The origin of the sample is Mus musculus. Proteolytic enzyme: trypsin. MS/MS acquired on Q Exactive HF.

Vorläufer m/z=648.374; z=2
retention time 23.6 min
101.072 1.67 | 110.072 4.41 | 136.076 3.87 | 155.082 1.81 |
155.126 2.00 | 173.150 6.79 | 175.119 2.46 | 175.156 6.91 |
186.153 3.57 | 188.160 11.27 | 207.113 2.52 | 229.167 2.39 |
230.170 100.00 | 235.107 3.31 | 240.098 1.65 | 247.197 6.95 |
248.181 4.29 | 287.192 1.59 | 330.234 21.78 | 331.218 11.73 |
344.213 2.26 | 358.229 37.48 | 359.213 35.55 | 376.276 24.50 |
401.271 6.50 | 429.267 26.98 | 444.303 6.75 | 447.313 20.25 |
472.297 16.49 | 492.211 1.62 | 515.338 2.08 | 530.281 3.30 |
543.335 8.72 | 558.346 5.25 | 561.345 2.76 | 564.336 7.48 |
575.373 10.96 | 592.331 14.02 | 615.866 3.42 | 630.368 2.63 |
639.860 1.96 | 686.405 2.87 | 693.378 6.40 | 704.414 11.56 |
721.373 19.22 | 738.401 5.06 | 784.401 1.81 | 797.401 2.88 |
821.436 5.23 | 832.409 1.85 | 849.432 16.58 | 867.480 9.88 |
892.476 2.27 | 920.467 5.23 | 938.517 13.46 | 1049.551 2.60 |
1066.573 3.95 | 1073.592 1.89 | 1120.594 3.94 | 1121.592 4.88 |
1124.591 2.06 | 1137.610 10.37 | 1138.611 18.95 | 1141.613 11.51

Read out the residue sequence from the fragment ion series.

A precursor at m/z 648.374 with charge 2+ means a neutral mass of 1294.733 Da.

Reading from the C-terminal end, the y series starts at water plus a proton (19.018):
y1 376.276: +357.258 = K(+229.16)
y2 447.313: +71.037 = A
y3 575.373: +128.060 = Q
y4 704.414: +129.041 = E
y5 867.480: +163.066 = Y
y6 938.517: +71.037 = A
From: last y ion; to: whole peptide (MH+); difference: 357.22 = Q with the terminal +229.16

b series, reading in from the N-terminus, initial value a proton (1.007):
b1 358.229: +357.222 = Q with the terminal +229.16
b2 429.267: +71.038 = A
b3 592.331: +163.064 = Y
b4 721.373: +129.042 = E
b5 849.432: +128.059 = Q
b6 920.467: +71.035 = A
Remaining mass between the last b ion and MH+ - H2O: 357.26 = K(+229.16)

The peptide matched here is (tmt)-QAYEQAK(tmt); its mass is calculated as 1294.729 Da.

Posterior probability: 99%
Annotation: immonium Q at 101.072 | immonium Y at 136.076 | int AY-CO at 207.113 | intact tag at 230.170 | int AY at 235.107 | a1 at 330.234 | b1 at 358.229 | y1 at 376.276 | a2 at 401.271 | b2 at 429.267 | y2 at 447.313 | int AYEQ at 492.211 | y3-NH3 at 558.346 | a3 at 564.336 | y3 at 575.373 | b3 at 592.331 | p-NH3^2 at 639.860 | y4-H2O at 686.405 | a4 at 693.378 | y4 at 704.414 | b4 at 721.373 | a5 at 821.436 | b5-NH3 at 832.409 | b5 at 849.432 | y5 at 867.480 | a6 at 892.476 | b6 at 920.467 | y6 at 938.517